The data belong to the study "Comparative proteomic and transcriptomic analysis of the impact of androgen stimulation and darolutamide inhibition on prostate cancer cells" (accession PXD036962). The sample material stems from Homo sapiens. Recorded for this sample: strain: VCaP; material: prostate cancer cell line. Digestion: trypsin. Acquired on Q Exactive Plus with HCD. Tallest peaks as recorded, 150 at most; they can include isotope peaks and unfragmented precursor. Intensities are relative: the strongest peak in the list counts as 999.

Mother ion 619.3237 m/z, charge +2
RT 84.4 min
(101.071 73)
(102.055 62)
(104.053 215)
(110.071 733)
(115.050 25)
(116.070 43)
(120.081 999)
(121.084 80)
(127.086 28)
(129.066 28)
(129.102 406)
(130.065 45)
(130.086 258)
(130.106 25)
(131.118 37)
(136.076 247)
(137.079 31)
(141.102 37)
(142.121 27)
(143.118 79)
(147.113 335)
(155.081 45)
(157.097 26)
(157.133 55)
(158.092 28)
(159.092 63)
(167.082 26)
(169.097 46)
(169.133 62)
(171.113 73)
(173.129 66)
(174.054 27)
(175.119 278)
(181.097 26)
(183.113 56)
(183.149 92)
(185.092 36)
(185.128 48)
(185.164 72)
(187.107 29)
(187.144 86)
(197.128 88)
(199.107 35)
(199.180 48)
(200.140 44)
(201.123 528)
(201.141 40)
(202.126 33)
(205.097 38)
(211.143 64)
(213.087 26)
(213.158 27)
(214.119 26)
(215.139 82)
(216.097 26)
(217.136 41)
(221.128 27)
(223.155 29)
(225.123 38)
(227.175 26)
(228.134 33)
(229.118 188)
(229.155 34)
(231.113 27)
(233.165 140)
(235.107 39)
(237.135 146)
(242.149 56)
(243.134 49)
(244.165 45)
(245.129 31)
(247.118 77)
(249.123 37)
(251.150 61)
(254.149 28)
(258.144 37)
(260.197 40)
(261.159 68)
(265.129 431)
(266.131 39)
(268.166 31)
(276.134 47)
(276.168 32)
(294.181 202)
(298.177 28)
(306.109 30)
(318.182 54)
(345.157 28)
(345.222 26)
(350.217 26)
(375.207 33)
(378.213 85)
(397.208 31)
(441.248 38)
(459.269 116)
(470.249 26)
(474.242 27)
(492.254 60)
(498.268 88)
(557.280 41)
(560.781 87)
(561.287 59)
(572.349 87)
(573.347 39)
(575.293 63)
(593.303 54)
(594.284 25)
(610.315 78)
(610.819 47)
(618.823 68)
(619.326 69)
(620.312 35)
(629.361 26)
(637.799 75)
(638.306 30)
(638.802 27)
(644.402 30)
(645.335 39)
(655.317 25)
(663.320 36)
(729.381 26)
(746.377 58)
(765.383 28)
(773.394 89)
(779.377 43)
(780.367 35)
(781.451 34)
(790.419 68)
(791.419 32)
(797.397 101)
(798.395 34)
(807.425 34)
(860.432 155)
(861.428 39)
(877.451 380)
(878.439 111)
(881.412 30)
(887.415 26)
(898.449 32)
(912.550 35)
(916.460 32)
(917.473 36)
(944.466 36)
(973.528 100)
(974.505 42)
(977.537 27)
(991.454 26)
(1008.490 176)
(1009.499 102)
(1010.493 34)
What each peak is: 110.07: H immonium; 120.08: F immonium; 121.08: F immonium isotope; 129.10: y1-H2O; 130.09: y1-NH3; 130.11: y1-H2O isotope; 147.11: y1; 200.14: internal LN-CO; 205.10: internal FG; 216.10: internal NT; 221.13: internal TF-CO; 223.16: internal HL-CO; 228.13: internal LN; 231.11: internal TF-H2O; 237.14: a2; 247.12: b2-H2O; 249.12: internal TF; 251.15: internal HL; 265.13: b2; 266.13: b2 isotope; 276.17: y2-H2O; 294.18: y2; 350.22: a3; 378.21: b3; 441.25: y3; 474.24: b4-H2O; 492.25: b4; 498.27: y4; 575.29: b5-H2O; 593.30: b5; 610.32: precursor-H2O^2; 610.82: precursor-H2O^2 isotope; 645.34: y5; 746.38: y6; 779.38: b7-H2O; 780.37: b7-NH3; 797.40: b7; 798.40: b7 isotope; 860.43: y7; 861.43: y7 isotope; 916.46: a8; 944.47: b8; 973.53: y8
Proposed peptide: (+27.99)-VHLNTFGFFK, probable, 90%
Elemental formula: C61H84N14O14 | Monoisotopic mass: 1236.6291 Da | Explained intensity: 44% | Backbone bonds with an ion: 8 of 9 | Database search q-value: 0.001 | Species: Homo sapiens